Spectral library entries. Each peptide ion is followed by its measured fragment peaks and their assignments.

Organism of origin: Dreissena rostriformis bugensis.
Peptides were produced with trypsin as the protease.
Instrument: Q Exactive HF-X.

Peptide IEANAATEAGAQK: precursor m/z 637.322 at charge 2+
101.071 4 Imm-Q
102.055 5 Imm-E
129.102 10 y1-18
130.086 4 y1-17
147.113 6 y1
173.092 5 internal AT
186.088 22 internal AN
200.104 5 internal AQ
204.088 5
212.103 4
213.398 7
215.118 6
215.139 89 a2
231.099 4 internal TE
240.133 7
243.107 7
243.134 100 b2
257.124 21 internal ANA
257.155 5
258.145 8 y2-17
275.172 11 y2
283.139 10
297.119 14 internal EAN-18
301.516 6
311.136 7
314.171 18 b3
315.131 9 internal EAN
328.159 6 internal ANAA
340.159 4
341.144 6
346.209 10 y3
368.156 7
383.193 9
386.167 9 internal EANA
403.231 34 y4
409.707 6
409.766 7
411.188 5 b4-17
412.184 9
429.213 4
430.192 7
454.229 6
474.266 42 y5
482.221 4 b5-17
483.213 5
499.251 6 b5
501.229 7
541.239 4
554.254 5
585.293 7 y6-18
603.310 21 y6
629.290 5
669.291 4
704.357 57 y7
757.376 8
775.394 65 y8
846.427 37 y9
960.475 31 y10
1014.483 9 y11-17
1031.512 52 y11
1142.536 5 y12-18
1143.530 6 y12-17
1160.557 11 y12
1171.524 4
Confidence: 0.99

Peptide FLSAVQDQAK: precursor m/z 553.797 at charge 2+
101.072 7 Imm-Q
102.055 19
104.053 12
106.050 30
110.072 9
120.081 90 Imm-F
129.102 100 y1-18
130.087 9 y1-17
131.118 7
136.076 9
147.113 14 y1
150.058 8
155.119 6
157.061 7
159.113 8
173.129 8
175.072 15
175.120 16
183.113 5
183.149 6
185.165 26
193.082 27
197.128 5
201.124 8 y2-17
203.121 6
213.087 10
213.160 10
227.103 5
228.134 6
228.172 7
231.093 5
233.165 64 a2
241.082 5
258.144 12 internal SAV
261.160 15 b2
275.171 6
276.064 6
329.183 7 y3-17
342.130 6
346.208 7 y3
347.101 5
381.176 6
388.256 7
461.239 12 y4
485.238 5
509.272 15
532.266 7
572.267 9 y5-17
575.318 6
588.370 5
589.292 13 y5
646.351 8 b6
688.362 14 y6
717.392 10
721.346 6
759.400 12 y7
832.413 23
846.431 49 y8
850.396 6
878.408 6
992.443 10
997.462 7
1029.456 5
1126.509 11
Confidence: 0.98